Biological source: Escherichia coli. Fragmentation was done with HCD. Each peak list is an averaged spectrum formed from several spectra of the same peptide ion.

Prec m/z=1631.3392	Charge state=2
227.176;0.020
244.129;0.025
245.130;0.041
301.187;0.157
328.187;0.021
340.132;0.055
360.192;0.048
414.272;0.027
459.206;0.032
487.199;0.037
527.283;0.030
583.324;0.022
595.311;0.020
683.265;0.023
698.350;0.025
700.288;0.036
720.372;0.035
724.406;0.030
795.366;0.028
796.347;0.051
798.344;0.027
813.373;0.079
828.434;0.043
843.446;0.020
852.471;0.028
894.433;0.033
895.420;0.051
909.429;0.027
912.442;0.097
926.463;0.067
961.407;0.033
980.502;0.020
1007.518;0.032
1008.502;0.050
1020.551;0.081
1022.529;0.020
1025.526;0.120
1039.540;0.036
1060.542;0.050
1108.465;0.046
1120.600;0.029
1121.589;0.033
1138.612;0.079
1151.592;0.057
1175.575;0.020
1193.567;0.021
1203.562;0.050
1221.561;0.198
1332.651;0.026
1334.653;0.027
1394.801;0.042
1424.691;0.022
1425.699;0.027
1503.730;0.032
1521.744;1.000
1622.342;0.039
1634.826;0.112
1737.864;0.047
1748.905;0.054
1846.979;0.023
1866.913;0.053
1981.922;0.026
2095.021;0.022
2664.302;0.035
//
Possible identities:
1. LLLEKPDMLLLDEPTN[+0.9840]HLDAESVAWLER - toss-up
Annotation:
227.18	b2
843.45	y7-NH3
852.47	b15-H2O^2
1060.54	y9
1175.58	y10
1394.80	b12
1425.70	y12
1622.34	p-H2O^2